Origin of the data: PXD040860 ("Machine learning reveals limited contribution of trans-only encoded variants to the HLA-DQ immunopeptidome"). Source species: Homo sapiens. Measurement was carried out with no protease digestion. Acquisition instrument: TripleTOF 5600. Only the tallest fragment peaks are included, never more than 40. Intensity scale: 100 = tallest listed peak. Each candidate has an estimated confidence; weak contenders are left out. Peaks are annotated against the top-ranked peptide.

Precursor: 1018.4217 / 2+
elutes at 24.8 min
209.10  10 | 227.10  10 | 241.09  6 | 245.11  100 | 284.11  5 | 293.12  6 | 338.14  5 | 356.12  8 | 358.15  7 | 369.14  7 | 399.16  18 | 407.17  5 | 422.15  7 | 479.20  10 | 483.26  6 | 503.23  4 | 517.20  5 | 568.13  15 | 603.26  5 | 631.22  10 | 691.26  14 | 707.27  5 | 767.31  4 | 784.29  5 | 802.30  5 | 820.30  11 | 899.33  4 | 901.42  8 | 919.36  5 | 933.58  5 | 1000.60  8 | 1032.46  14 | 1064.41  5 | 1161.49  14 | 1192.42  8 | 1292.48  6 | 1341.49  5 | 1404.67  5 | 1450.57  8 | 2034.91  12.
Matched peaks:
245.11 y2+
1161.49 y10-H2O+
691.26 PEGDYE internal
227.10 y2-H2O+
631.22 b5+
1192.42 b10+
422.15 YEE internal
369.14 b3-H2O+
Candidate sequences:
1) EQEDEPEGDYEEVLEPE	60%
2) none of these	40%